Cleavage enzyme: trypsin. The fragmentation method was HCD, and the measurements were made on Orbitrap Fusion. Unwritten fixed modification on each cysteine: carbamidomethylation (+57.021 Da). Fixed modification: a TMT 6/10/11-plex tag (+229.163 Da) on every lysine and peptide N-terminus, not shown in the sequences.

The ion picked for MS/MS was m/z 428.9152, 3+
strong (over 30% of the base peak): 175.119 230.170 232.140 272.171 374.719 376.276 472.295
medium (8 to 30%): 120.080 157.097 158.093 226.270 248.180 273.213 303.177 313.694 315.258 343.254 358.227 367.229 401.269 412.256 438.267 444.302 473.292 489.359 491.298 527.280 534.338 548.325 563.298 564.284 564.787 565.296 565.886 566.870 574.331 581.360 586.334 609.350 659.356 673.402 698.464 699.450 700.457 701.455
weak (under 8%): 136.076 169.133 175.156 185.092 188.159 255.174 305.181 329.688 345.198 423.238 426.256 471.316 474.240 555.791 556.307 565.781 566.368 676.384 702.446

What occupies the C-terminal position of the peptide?
K, that is, lysine.

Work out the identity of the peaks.
376.28 -> y1 +K; 491.30 -> y2 +D; 548.33 -> y3 +G; 676.38 -> y4 +Q; 343.25 -> b1 +I; 472.30 -> b2 +E; 609.35 -> b3 +H; 305.18 -> b3^2; 473.29 -> y2-H2O; 659.36 -> y4-NH3; 329.69 -> y4-H2O^2; 315.26 -> a1; 444.30 -> a2; 581.36 -> a3; 423.24 -> p-NH3^3; 230.17 -> whole tag

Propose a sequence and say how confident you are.
IEHQGDK 0.98

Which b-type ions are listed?
b1, b2 and b3.

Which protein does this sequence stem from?
Outer dense fiber protein 2 (ODF2, Q5BJF6), residues 638 to 644.

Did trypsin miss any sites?
Zero.